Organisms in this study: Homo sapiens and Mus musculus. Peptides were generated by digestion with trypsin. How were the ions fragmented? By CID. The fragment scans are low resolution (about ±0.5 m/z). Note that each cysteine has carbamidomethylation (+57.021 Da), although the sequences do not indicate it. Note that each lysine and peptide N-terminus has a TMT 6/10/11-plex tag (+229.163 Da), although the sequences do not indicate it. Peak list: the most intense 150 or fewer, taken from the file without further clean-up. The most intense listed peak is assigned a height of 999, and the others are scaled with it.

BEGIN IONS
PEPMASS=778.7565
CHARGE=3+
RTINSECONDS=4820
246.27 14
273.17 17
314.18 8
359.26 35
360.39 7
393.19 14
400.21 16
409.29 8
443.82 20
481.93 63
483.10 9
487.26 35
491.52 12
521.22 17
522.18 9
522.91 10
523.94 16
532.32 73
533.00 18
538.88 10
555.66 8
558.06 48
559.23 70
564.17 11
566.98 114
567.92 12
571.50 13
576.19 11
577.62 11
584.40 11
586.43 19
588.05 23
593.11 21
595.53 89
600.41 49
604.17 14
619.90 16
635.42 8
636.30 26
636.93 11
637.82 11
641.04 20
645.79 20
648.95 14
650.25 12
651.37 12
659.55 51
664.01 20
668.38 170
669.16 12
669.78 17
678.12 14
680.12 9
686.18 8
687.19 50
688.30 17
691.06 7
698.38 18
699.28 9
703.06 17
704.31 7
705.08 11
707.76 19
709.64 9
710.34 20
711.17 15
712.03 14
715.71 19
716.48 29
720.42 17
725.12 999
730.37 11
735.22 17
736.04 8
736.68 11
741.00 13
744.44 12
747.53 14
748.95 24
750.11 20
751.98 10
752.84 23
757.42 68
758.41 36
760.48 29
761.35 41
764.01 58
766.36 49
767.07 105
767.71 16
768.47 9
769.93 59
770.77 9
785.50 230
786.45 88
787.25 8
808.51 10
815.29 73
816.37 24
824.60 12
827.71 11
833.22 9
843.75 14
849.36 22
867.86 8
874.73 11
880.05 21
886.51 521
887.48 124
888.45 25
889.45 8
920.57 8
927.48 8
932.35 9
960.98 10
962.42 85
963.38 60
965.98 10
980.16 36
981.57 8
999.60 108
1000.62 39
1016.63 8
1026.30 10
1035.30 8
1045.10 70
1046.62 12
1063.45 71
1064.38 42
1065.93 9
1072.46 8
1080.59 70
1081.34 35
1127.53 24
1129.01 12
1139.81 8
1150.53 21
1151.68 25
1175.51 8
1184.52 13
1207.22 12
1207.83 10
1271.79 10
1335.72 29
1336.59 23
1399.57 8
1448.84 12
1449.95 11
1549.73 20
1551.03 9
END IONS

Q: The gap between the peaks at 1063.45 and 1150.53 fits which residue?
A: Here the gap is 87.08, a match for serine (S) with its residue mass of 87.03.

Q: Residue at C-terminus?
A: Arginine (R)

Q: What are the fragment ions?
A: 443.82 y8++; 487.26 b2; 559.23 y5; 595.53 b9-H2O++; 600.41 b3; 636.30 y12++; 668.38 b10++; 725.12 b11++; 760.48 y14++; 766.36 b12-H2O++; 785.50 y7; 786.45 y7 isotope; 886.51 y8; 887.48 y8 isotope; 962.42 b6; 963.38 b6 isotope; 999.60 y9; 1000.62 y9 isotope; 1045.10 b17++; 1063.45 b7; 1064.38 b7 isotope; 1080.59 b18++; 1127.53 y10; 1150.53 b8; 1335.72 b10; 1336.59 b10 isotope

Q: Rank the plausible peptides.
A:
1) EQLSQFTSGQITPESLLAR: 99%

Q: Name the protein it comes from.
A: Kinesin-like protein KIF15 (Kif15, Q6P9L6, Mus musculus), residues 389 to 407.

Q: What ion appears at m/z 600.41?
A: For m/z 600.41, the assignment is b3: the first 3 residues (EQL), charge 1+.

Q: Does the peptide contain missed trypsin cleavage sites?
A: Missed sites: 0.

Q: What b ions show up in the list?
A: b2, b3, b6, b7, b8, b10, b11, b17 and b18.